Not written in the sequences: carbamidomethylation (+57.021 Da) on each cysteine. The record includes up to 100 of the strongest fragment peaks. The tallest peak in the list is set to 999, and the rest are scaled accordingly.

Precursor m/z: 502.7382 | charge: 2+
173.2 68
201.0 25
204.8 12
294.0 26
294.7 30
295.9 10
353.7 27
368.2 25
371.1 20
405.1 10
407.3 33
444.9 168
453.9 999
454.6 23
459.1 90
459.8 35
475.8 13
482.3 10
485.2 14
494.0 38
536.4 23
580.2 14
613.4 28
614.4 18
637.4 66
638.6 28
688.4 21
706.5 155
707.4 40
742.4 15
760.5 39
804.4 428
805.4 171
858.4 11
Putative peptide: SLS[Phospho]TELFK
Confidence in the match: uncertain
Next best: SLS[Phospho]TEIFK [uncertain]
I/L variants: identical fragment masses.
Neutral mass: 1003.462 Da
Fragment ions for the leading candidate: {"453.9": "p-H3PO4^2", "804.4": "y6", "805.4": "y6 13C", "706.5": "y6-H3PO4", "459.1": "y7^2", "173.2": "a2", "637.4": "y5", "707.4": "y6-H3PO4 13C", "760.5": "b7-H3PO4", "494.0": "p-H2O^2", "407.3": "y3", "638.6": "y5 13C", "613.4": "b6-H3PO4", "353.7": "y6-H3PO4^2", "368.2": "b3", "536.4": "y4", "371.1": "b4-H3PO4", "580.2": "b5-H2O", "858.4": "b7"}

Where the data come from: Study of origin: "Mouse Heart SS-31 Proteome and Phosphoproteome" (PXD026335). Sample organism: Mus musculus. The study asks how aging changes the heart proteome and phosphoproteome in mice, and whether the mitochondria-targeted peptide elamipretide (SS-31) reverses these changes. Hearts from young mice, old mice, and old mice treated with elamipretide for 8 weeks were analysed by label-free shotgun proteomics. Recorded for this sample: material: heart; extract: phosphopeptide enrichment (Fe-IMAC); method: LTQ Orbitrap Velos, CID ion trap MS/MS. Digestion of the proteins employed trypsin. Fragmentation was carried out by CID. Fragment masses are of low resolution, good to about 0.5 m/z.